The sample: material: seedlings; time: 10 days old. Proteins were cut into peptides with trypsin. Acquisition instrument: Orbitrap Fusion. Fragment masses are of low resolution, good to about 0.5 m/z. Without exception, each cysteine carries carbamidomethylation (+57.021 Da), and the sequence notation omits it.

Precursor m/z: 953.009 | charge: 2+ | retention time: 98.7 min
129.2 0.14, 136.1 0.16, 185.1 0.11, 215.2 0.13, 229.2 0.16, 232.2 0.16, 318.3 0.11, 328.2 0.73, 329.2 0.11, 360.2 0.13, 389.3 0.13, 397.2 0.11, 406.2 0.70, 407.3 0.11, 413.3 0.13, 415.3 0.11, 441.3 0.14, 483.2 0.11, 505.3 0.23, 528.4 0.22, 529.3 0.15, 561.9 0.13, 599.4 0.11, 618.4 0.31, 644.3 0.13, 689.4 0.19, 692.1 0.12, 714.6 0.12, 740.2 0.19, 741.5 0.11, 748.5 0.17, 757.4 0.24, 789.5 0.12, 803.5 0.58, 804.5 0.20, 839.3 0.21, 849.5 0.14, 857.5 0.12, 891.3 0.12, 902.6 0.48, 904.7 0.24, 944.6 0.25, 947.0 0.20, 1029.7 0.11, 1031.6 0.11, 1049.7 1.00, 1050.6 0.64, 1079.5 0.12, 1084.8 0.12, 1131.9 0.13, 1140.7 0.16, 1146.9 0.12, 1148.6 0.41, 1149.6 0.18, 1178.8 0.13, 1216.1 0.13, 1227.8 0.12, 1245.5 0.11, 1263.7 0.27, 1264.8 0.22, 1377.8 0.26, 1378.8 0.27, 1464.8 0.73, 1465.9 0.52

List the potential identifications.
LDVLSNDVFVNALVSSGR
Conf.: very high, 99%

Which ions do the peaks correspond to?
y(2)-NH3 = 215.2 | b(2) = 229.2 | y(2) = 232.2 | b(3) = 328.2 | y(4)-NH3 = 389.3 | y(4) = 406.2 | y(4) isotope = 407.3 | a(4) = 413.3 | b(4) = 441.3 | y(5) = 505.3 | b(5) = 528.4 | y(6) = 618.4 | y(7) = 689.4 | b(7) = 757.4 | y(15)++ = 789.5 | y(8) = 803.5 | y(8) isotope = 804.5 | y(9) = 902.6 | y(10)-H2O = 1031.6 | y(10) = 1049.7 | y(10) isotope = 1050.6 | y(11) = 1148.6 | y(11) isotope = 1149.6 | y(12) = 1263.7 | y(12) isotope = 1264.8 | y(13) = 1377.8 | y(13) isotope = 1378.8 | y(14) = 1464.8 | y(14) isotope = 1465.9

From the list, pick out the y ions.
y2, y4, y5, y6, y7, y8, y9, y10, y11, y12, y13, y14 and y15.